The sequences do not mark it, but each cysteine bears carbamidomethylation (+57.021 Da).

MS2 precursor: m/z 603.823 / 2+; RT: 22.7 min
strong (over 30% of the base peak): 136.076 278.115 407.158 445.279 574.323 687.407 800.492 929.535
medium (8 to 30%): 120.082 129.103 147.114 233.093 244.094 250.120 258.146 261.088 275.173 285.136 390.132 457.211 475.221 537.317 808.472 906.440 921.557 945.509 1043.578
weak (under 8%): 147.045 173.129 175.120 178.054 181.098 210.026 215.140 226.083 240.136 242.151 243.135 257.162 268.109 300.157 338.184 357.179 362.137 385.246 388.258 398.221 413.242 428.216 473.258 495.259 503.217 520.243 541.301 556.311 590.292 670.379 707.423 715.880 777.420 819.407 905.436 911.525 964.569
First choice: YNEIIEGLQK, probability 99%
Molecular formula: C54H87N13O18
Share of listed intensity explained: 72%
Explained peaks: 687.407 y6+; 136.076 immonium Y; 929.535 y8+; 278.115 b2+; 800.492 y7+; 574.323 y5+; 407.158 b3+; 445.279 y4+; 261.088 b2-NH3+; 1043.578 y9+; 390.132 b3-NH3+; 129.103 y1-H2O+; 258.146 y2-NH3+; 244.094 NE internal; 275.173 y2+; 147.114 y1+; 250.120 a2+; 257.162 y2-H2O+; 300.157 IEG internal; 357.179 NEI internal; 556.311 y5-H2O+; 413.242 IIEG internal; 215.140 EI-CO internal; 911.525 y8-H2O+; 243.135 EI internal; 520.243 b4+; 503.217 b4-NH3+; 388.258 y3+; 242.151 LQ internal; 670.379 y6-NH3+; 428.216 EGLQ internal; 226.083 NE-H2O internal

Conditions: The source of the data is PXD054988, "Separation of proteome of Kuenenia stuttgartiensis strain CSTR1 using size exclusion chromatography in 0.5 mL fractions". In terms of species, the sample is from Candidatus Kuenenia stuttgartensis. Recorded for this sample: run type: fraction series; strain: CSTR1; material: cell extract; extract: size exclusion fraction F4 (0.5 mL); fraction: F4. Cleaved with trypsin. MS/MS on Orbitrap Fusion, fragmentation by HCD.